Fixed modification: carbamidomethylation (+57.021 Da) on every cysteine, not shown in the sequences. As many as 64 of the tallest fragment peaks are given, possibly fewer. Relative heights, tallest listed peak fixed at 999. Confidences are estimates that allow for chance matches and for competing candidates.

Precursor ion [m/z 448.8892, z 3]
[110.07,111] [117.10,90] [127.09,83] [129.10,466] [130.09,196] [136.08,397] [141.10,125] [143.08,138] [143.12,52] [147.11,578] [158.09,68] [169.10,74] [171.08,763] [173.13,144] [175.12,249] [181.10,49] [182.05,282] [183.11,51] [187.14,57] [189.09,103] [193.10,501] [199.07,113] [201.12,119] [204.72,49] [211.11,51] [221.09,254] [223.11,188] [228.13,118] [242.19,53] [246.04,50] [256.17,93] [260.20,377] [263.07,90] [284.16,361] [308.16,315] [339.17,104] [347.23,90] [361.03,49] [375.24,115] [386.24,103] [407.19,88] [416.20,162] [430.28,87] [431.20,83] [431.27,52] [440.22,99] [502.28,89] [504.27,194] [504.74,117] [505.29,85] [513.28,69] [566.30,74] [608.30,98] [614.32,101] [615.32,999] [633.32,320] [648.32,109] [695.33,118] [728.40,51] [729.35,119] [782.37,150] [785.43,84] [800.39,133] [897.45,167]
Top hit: GYVQPADTGHTAK 99%
PTMs: none
Formula: C58H89N17O20
Monoisotopic mass: 1343.6470 Da
Error: -0.9 ppm
Backbone bonds with an ion: 7 of 12
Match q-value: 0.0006
Protein: Supervillin (SVIL, O95425)
Residues: 366-378
Protein's organism: Homo sapiens
Precursor neutral mass: 1343.646 Da
What each peak is:
147.11: y1
513.28: y5
614.32: y6
729.35: y7
800.39: y8
897.45: y9
221.09: b2
129.10: y1-18
130.09: y1-17
201.12: y2-17
440.22: y9-18^2
504.74: y10-17^2
193.10: a2
110.07: imm. H
136.08: imm. Y

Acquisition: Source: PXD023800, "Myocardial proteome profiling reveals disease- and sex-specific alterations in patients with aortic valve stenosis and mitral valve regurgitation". Organism(s): Homo sapiens. Sample details: run type: pooled QC; method: Q Exactive HF-X, label-free data-dependent acquisition, unfractionated. The digestion used trypsin. Fragmentation type: HCD.